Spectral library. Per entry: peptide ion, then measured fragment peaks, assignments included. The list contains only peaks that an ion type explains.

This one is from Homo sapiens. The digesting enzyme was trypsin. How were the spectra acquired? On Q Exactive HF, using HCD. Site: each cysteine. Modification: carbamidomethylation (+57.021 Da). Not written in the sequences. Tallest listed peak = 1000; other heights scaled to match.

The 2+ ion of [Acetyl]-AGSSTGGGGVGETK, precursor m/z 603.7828
84.045: 92 = immonium E-H2O
84.081: 271 = immonium K-NH3
102.055: 76 = immonium E
129.102: 620 = y1-H2O+
130.087: 114 = y1-NH3+
147.113: 400 = y1+
171.076: 75 = b2+
230.151: 154 = y2-H2O+
240.097: 56 = b3-H2O+
248.161: 1000 = y2+
258.109: 81 = b3+
327.130: 64 = b4-H2O+
434.224: 65 = y4+
704.358: 66 = y8+
761.381: 162 = y9+
862.427: 117 = y10+
949.459: 62 = y11+
Conf.: firm

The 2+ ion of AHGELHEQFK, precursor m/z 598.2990
84.045: 41 = immonium E-H2O
84.081: 194 = immonium K-NH3
86.097: 96 = immonium L/I
101.071: 81 = immonium Q
110.072: 382 = immonium H
120.081: 54 = immonium F
129.103: 322 = y1-H2O+
130.087: 105 = y1-NH3+
147.113: 199 = y1+
181.109: 280 = a2+
209.104: 1000 = b2+
266.126: 80 = b3+
294.182: 170 = y2+
367.174: 63 = a4+
395.168: 106 = b4+
404.230: 51 = y3-H2O+
405.215: 61 = y3-NH3+
422.242: 71 = y3+
437.214: 64 = int(HGEL)
451.709: 114 = b8++
494.245: 45 = y8++
508.254: 102 = b5+
551.283: 117 = y4+
562.779: 436 = y9++
589.291: 68 = prec-H2O++
589.785: 72 = prec-NH3++
645.312: 59 = b6+
688.341: 148 = y5+
774.354: 77 = b7+
801.428: 135 = y6+
902.415: 81 = b8+
930.474: 62 = y7+
969.474: 47 = y8-H2O+
970.459: 43 = y8-NH3+
987.490: 730 = y8+
Conf.: firm

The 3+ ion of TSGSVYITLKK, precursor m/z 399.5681
84.081: 292 = immonium K-NH3
86.097: 1000 = immonium L/I
117.067: 63 = int(SG-CO)
129.102: 603 = y1-H2O+
130.086: 127 = y1-NH3+
136.076: 481 = immonium Y
145.061: 106 = int(SG)
147.113: 222 = y1+
161.092: 295 = a2+
187.144: 46 = int(IT-CO)
189.087: 134 = b2+
214.082: 63 = int(SGS-H2O)
215.139: 55 = int(IT)
232.093: 91 = int(SGS)
242.186: 79 = int(LK)
275.208: 181 = y2+
315.130: 49 = b4-H2O+
388.292: 90 = y3+
414.199: 57 = b5-H2O+
432.206: 43 = b5+
489.341: 390 = y4+
504.810: 59 = y9++
602.423: 275 = y5+
765.488: 390 = y6+
864.557: 66 = y7+
Conf.: firm